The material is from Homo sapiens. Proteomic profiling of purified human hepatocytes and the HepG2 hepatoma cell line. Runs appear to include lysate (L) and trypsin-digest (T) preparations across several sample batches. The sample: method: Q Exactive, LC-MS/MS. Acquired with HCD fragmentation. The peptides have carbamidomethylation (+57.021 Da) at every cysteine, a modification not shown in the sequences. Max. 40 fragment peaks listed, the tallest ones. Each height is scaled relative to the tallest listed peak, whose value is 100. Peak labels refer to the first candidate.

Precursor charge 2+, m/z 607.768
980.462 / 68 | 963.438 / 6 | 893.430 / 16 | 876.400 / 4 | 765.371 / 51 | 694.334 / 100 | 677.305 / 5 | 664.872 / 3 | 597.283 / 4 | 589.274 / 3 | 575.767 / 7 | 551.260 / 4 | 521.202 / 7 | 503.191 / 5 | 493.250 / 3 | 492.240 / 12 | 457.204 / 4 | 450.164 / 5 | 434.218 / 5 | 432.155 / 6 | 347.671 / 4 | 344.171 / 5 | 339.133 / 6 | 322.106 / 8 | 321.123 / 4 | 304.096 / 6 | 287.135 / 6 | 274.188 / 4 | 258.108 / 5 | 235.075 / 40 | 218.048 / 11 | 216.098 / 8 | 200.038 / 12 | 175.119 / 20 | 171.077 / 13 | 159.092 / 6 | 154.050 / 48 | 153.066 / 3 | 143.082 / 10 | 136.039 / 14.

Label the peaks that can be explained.
  175.12 y1
  274.19 y2
  434.22 y3
  597.28 y4
  694.33 y5
  347.67 y5++
  765.37 y6
  893.43 y7
  980.46 y8
  235.08 b2
  322.11 b3
  450.16 b4
  521.20 b5
  677.31 y5-NH3
  876.40 y7-NH3
  963.44 y8-NH3
  171.08 b2-CH4SO
  258.11 b3-CH4SO
  304.10 b3-H2O
  432.16 b4-H2O
  457.20 b5-CH4SO
  503.19 b5-H2O
  575.77 precursor-CH4SO++
  216.10 int. SQ
  287.14 int. SQA

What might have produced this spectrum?
SM(ox)SQAPYCVR
Estimated confidence: near certain

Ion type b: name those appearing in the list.
b2, b3, b4 and b5.

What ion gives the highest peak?
The peak at m/z 694.334 belongs to y5, i.e. the last 5 residues (PYCVR), charge 1+.